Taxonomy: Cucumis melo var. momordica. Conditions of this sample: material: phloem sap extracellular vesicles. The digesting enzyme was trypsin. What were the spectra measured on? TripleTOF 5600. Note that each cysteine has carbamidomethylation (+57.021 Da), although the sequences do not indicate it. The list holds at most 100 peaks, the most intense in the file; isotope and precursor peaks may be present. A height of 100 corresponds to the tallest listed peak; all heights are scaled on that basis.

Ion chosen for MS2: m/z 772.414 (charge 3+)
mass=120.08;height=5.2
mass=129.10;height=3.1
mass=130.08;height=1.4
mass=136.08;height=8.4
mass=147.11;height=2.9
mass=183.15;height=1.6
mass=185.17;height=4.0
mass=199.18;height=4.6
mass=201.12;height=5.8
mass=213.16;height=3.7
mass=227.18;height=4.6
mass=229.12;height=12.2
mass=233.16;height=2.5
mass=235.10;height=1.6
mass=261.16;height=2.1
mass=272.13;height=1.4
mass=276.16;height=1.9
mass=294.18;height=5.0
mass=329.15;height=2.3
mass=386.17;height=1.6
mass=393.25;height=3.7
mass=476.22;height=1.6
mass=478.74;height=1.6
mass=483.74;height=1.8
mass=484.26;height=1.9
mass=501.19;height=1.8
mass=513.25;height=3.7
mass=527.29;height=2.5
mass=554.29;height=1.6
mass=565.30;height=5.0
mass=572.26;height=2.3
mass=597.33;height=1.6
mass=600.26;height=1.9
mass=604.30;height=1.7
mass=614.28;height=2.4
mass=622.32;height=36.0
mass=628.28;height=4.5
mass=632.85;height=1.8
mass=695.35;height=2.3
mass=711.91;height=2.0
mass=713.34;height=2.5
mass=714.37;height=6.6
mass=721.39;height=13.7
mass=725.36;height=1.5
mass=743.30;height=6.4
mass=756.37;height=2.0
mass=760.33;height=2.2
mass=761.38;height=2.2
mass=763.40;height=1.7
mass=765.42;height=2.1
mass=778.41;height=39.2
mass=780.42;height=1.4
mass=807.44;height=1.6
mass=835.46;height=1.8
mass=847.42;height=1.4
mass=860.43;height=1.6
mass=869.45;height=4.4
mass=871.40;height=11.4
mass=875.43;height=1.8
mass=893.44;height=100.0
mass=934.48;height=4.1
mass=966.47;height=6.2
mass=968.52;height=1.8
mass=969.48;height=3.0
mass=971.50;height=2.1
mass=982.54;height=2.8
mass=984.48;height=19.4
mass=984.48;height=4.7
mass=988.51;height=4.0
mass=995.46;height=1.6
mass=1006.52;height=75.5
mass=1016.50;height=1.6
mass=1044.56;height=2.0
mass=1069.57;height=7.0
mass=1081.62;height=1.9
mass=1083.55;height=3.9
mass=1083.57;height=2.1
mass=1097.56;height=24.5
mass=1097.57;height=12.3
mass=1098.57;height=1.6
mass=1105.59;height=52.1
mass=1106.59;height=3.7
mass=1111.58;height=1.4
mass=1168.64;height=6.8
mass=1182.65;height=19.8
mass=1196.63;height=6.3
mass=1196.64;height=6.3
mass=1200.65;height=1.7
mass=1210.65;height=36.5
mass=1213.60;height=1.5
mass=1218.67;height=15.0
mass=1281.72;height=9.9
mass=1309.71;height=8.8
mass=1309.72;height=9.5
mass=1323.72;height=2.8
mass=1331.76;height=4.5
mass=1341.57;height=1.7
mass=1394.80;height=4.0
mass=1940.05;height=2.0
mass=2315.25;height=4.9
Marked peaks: 893.44 y9, 1006.52 y10, 1105.59 y11, 778.41 y8, 1210.65 b10, 622.32 y6, 1097.56 b9, 1182.65 a10, 984.48 b8, 1218.67 y12, 721.39 y7, 229.12 b2, 871.40 b7, 1281.72 a11, 1309.71 b11, 1069.57 a9, 743.30 b6, 966.47 b8-H2O, 201.12 a2, 120.08 imm F, 294.18 y2, 565.30 y5, 227.18 int(LL), 1331.76 y13, 628.28 b5, 988.51 y10-H2O, 185.17 int(IV-CO), 513.25 b4, 213.16 int(IV), 393.25 y3, 1106.59 y11 M+1, 129.10 y1-H2O, 147.11 y1, 329.15 int(DGVG), 761.38 y8-NH3, 1940.05 y18, 711.91 b12 2+, 483.74 b8-H2O 2+, 875.43 y9-H2O, 1200.65 y12-H2O, 604.30 y6-H2O, 1098.57 b9 M+1
Putative peptide: VEFHDDKLLIVLDGVGGDVFK
Probability: 99%
Next best: none
Mods: none
Calculated mass: 2314.2209 Da
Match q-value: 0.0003
Source protein: MLP-like protein 28 (E5676_scaffold118G00260, A0A5D3CBV6)
Organism: Cucumis melo
Order not fixed by the main ion series: V1-E2, G17-D18